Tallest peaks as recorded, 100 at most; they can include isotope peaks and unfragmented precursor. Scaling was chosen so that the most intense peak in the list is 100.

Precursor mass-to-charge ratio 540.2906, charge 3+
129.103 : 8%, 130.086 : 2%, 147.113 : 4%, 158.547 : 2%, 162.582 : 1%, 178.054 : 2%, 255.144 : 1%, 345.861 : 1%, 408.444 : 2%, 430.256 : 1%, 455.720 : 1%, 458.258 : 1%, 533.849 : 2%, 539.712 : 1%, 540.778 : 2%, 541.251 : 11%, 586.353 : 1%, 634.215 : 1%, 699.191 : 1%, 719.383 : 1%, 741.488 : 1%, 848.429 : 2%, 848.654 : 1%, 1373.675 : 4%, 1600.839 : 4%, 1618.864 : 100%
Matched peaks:
- y1, 147.11
- y7, 719.38
- y8, 848.43
- b4, 458.26
- b5, 586.35
- b13, 1373.68
- y1-H2O, 129.10
- y1-NH3, 130.09
- p, 1618.86
Peptide matches:
1) RGMLKGQESEVTGVK (prob. 0.90)
Precursor error: -0.5 ppm | Backbone bonds with an ion: 6 of 14 | Organism: Escherichia coli | Neutral mass: 1617.850 Da | Residues the ladder does not order: R1-L4, G6-Q7, S9-G13

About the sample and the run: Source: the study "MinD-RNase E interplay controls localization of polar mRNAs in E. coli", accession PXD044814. The sample analysed here came from Escherichia coli. Minicells purified and lysed; anti-GFP pull-down of MS2-GFP-bound mRNA-protein complexes; on-bead trypsin digestion, C18 stage tips; nano-UPLC (Easy-nLC1000) 240-min gradient on Q Exactive Plus, HCD; MaxQuant/Perseus analysis. The sample: strain: chi1488 (minicell-producing); material: minicells (cell poles); extract: anti-GFP pull-down of MS2-GFP-bound RNA, on-bead tryptic digest. Proteins were digested with trypsin. The instrument was Q Exactive Plus. Processing: isotope clusters collapsed and converted to charge 1; other peaks left as measured.